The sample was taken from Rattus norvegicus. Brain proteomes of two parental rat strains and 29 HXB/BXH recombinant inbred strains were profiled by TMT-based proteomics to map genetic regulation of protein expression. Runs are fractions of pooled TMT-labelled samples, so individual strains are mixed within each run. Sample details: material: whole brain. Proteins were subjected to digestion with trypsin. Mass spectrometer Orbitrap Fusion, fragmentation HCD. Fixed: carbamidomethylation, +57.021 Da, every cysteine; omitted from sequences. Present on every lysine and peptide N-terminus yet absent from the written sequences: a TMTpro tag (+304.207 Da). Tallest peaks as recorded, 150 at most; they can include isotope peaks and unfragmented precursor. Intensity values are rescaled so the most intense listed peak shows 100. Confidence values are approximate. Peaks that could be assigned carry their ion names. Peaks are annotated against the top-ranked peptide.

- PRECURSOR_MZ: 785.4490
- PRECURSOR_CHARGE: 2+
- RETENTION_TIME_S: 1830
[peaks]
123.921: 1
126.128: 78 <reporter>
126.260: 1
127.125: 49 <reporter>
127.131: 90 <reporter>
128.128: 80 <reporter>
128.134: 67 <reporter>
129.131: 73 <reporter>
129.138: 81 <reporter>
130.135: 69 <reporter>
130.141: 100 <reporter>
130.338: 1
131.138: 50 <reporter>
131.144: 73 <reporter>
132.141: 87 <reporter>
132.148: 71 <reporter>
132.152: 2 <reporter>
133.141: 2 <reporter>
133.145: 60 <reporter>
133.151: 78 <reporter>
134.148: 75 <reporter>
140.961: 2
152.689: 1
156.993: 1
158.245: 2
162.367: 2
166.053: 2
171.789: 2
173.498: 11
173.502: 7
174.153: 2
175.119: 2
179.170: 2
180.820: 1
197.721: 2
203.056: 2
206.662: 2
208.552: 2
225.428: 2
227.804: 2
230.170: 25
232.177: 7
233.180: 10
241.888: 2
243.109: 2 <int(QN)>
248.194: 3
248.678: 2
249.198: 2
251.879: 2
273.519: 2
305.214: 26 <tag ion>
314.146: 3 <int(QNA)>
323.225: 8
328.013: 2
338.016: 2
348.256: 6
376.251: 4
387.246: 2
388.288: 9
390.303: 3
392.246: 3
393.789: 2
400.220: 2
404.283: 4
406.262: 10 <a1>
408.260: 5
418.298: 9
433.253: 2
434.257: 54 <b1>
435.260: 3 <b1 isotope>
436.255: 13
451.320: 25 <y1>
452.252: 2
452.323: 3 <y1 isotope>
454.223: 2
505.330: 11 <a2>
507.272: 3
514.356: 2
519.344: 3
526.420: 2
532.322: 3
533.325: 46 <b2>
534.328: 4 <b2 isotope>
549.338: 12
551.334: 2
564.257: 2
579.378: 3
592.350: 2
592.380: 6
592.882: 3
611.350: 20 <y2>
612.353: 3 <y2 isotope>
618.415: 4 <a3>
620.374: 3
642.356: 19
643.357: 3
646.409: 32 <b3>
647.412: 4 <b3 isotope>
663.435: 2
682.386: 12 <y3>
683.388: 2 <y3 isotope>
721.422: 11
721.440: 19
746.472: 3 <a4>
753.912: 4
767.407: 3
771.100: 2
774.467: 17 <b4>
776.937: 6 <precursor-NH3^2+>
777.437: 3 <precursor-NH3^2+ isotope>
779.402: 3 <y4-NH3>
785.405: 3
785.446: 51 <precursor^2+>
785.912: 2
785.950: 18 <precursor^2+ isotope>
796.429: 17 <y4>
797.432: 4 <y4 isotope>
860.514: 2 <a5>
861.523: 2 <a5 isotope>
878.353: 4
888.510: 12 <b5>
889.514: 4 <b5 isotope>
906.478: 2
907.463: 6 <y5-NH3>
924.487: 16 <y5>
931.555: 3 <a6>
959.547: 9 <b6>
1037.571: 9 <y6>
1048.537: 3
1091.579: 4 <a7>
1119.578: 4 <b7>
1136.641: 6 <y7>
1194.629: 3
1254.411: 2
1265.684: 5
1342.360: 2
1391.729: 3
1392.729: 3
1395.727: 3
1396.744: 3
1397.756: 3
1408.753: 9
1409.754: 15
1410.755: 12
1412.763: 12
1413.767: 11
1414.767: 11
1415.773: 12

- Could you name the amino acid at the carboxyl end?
  That is lysine (K).

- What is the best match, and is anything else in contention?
  EVIQNACK
Est. probability: 0.99
Not ruled out: none

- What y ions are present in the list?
  y1, y2, y3, y4, y5, y6 and y7.

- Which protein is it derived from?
  Clustered mitochondria protein homolog (Cluh, A0A0U1RRV5), residues 736 to 743; it is shared, with other genes numbering 1.

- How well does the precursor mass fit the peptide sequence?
  m/z (calc) = 785.4494; error = -0.5 ppm.

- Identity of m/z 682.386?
  The annotation at m/z 682.386 is y3, which stands for the last 3 residues (ACK), charge 1+.